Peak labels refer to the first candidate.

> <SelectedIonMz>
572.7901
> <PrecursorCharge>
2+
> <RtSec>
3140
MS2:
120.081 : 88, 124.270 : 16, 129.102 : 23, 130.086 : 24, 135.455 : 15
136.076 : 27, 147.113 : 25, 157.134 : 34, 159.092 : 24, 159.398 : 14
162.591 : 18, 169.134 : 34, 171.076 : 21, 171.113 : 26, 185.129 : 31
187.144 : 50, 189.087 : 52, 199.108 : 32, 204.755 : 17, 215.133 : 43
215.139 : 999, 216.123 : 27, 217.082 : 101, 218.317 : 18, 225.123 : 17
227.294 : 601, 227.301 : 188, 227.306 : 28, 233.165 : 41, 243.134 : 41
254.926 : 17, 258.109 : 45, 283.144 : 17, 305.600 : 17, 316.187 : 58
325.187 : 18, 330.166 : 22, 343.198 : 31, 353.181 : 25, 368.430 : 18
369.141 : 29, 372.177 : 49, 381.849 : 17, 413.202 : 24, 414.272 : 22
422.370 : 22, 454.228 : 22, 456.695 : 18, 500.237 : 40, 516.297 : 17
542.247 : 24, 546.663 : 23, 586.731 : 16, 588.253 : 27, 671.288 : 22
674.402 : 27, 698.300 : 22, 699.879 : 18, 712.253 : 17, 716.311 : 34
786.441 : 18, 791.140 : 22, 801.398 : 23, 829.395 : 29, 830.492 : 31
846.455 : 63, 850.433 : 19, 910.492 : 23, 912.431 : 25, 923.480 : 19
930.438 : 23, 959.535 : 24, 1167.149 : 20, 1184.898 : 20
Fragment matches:
* 215.139 = y2
* 316.187 = y3
* 217.082 = b2
* 330.166 = b3
* 588.253 = b5
* 716.311 = b6
* 829.395 = b7
* 930.438 = b8
* 910.492 = y8-H2O
* 698.300 = b6-H2O
* 912.431 = b8-H2O
* 189.087 = a2
* 801.398 = a7
* 325.187 = QLT-H2O internal
* 343.198 = QLT internal
* 372.177 = ELE internal
* 500.237 = LEEQ internal
ID: SELEEQLTPV [99%]
Molecular formula: C49H81N11O20; Calculated monoisotopic mass: 1143.5659 Da; Precursor error: -0.3 ppm; Matched intensity: 42%; Bonds covered: 6 of 9; Residues the ladder does not order: S1-E2, P9-V10

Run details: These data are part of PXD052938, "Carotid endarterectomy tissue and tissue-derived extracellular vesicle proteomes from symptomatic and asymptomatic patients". The sample material stems from Homo sapiens. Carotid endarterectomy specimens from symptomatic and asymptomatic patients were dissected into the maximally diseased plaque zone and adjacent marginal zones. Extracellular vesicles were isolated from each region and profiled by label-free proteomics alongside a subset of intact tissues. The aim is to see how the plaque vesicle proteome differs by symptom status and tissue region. Enzymatic digestion was performed using trypsin. Recorded with HCD fragmentation (instrument: Orbitrap Exploris 480).